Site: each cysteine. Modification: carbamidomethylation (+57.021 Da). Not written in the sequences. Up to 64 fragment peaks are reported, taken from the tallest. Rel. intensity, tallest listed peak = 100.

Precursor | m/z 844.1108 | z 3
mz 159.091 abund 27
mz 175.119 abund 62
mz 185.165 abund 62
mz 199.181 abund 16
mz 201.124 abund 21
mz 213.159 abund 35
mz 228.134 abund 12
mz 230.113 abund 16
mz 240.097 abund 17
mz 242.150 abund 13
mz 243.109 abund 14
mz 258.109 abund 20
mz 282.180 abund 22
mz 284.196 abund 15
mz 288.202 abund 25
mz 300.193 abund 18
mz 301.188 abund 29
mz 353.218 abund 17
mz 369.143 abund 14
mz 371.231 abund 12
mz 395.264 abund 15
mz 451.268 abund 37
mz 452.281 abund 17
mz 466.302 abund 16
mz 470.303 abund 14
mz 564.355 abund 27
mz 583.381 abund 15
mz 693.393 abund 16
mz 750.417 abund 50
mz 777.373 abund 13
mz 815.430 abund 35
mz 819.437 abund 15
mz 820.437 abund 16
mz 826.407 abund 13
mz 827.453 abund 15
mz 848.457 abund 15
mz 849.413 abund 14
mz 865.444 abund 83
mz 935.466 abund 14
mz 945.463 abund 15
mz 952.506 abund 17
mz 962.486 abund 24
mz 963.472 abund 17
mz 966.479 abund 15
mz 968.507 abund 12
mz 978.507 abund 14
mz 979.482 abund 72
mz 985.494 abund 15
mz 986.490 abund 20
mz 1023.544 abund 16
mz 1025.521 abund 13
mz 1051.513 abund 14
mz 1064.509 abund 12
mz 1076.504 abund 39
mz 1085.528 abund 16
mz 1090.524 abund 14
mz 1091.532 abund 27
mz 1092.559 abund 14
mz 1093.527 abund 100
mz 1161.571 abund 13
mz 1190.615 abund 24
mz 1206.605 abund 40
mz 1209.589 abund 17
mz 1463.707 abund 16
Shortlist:
- VLSLGLLNQEEELNNNGELYIR, probability 99%
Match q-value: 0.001
Order not shown by the fragments: V1-L2, L4-G5, L7-E10, E11-L13
Fragment matches:
185.165,a2
175.119,y1
750.417,y6
451.268,y3
213.159,b2
564.355,y4
288.202,y2
282.180,b3-H2O
300.193,b3
452.281,b5-H2O
693.393,y5
1463.707,y12
583.381,b6
395.264,b4-H2O
284.196,int LGL
1092.559,y9
470.303,b5
978.507,y8
371.231,int LSLG

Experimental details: Taxon: Nicotiana benthamiana. The study asks how TOR kinase regulates the chloroplast ppGpp synthase RSH3. Proteomic runs in Nicotiana benthamiana leaves test proximity labelling of proteins by TurboID-LST8 against a TurboID-YFP control (with or without co-expressed RSH3-GFP, 30 min or 2 h biotin). They also map phosphosites on immunoprecipitated RSH3 N-terminal region-GFP after TOR inhibition with AZD-8055 or a mock control. Conditions of this sample: material: leaf; treatment: biotin labelling; time: 2 h; extract: streptavidin enrichment of biotinylated proteins. Digestion was done with trypsin. How were the spectra acquired? On Q Exactive, using HCD.